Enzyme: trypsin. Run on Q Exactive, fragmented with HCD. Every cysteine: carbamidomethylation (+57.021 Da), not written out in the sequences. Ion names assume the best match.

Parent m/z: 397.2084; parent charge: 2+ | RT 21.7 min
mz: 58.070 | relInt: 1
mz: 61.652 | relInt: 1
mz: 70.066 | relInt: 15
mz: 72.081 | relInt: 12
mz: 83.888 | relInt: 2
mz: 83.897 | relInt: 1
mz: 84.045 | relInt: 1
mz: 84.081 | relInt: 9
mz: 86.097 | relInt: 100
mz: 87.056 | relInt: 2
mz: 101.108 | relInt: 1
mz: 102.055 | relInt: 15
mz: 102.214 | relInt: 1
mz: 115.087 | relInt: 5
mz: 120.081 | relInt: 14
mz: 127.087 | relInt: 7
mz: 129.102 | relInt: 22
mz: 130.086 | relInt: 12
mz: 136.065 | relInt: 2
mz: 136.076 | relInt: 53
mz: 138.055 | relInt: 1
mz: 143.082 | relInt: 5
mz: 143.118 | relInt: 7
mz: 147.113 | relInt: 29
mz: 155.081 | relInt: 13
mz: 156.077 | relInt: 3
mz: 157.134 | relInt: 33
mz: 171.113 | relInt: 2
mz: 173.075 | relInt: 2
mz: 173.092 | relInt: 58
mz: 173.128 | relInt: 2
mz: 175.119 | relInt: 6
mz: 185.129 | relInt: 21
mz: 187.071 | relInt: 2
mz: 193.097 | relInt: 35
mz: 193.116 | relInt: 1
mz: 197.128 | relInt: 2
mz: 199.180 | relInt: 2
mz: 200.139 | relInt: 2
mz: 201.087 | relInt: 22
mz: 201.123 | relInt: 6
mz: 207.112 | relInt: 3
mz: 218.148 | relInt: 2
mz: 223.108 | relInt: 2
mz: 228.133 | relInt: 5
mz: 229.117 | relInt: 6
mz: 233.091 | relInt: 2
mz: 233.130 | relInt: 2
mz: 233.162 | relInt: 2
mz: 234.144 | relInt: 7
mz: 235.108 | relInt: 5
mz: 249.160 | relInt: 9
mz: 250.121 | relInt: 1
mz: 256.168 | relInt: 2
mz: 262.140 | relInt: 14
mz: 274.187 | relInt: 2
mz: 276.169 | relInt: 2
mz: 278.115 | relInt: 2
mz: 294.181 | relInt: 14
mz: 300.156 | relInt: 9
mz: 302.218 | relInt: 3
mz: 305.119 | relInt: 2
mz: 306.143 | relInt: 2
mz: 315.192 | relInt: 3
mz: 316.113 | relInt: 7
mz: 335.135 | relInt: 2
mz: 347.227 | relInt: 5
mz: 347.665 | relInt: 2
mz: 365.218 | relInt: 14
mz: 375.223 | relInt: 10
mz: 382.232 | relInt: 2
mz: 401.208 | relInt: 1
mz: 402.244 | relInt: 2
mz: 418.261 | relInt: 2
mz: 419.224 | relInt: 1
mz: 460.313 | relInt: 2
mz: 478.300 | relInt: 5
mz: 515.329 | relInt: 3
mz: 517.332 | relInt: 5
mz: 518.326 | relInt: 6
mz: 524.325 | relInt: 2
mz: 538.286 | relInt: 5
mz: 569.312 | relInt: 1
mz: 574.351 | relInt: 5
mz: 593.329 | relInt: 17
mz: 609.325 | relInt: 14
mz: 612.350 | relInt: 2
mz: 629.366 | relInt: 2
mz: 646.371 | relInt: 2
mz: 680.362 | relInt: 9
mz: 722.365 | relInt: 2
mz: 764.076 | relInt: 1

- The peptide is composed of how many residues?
  7 residues.

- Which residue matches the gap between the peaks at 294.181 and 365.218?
  Gap 71.037: alanine (A), residue mass 71.037.

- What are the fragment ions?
  147.113 → y1
294.181 → y2
365.218 → y3
478.300 → y4
593.329 → y5
722.365 → y6
201.087 → b2
316.113 → b3
129.102 → y1-H2O
130.086 → y1-NH3
276.169 → y2-H2O
173.092 → a2
300.156 → internal-DIA
84.045 → imm(E-H2O)
84.081 → imm(K-NH3)
86.097 → imm(L/I)
101.108 → imm(K)
102.055 → imm(E)
120.081 → imm(F)

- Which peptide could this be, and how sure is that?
  AEDIAFK
ID confidence: confident

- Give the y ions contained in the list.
  y1, y2, y3, y4, y5 and y6.

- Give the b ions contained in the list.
  b2 and b3.

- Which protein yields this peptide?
  Ubiquitin carboxyl-terminal hydrolase (PSYICH_LOCUS13794, A0A9P0GJK8), residues 139 to 145.